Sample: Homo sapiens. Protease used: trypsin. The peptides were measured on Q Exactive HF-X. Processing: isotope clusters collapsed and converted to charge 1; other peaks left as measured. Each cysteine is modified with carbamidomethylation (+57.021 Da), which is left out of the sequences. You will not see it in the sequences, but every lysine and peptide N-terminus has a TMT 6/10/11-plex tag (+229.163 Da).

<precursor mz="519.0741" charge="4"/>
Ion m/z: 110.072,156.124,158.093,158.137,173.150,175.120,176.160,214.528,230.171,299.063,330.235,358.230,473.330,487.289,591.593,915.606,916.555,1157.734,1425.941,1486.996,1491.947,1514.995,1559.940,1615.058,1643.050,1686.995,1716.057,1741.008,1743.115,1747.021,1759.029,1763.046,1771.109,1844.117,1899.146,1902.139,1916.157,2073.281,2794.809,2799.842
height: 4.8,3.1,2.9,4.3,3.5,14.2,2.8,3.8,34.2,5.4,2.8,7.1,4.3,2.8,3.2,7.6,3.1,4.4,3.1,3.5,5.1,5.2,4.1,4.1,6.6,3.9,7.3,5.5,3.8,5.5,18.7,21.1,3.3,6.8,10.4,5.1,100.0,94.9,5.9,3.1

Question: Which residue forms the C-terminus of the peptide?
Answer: R = arginine.

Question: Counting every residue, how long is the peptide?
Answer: 11 residues in total.

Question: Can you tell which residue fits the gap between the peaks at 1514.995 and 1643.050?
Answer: For a gap of 128.055, the match is glutamine (Q), with residue mass 128.059.

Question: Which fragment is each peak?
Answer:
* 175.12 = y1 +R
* 916.56 = y5
* 1716.06 = y10
* 358.23 = b1 +Q
* 915.61 = b4 +LSK
* 1157.73 = b6 +LE
* 1515.00 = b7 +K
* 1643.05 = b8 +Q
* 1771.11 = b9 +Q
* 158.09 = y1-NH3
* 330.24 = a1
* 1487.00 = a7
* 1615.06 = a8
* 1743.12 = a9
* 2073.28 = p
* 230.17 = intact tag

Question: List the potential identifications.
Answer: QLSKLEKQQQR, probability 99%

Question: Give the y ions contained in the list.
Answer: y1, y5 and y10.

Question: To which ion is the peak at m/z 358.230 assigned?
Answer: m/z 358.230: b1, the first residue (Q), charge 1+.

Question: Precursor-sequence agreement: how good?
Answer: The calculated m/z comes out at 519.0741, for an error of -0.1 ppm.

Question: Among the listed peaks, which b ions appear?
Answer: b1, b4, b6, b7, b8 and b9.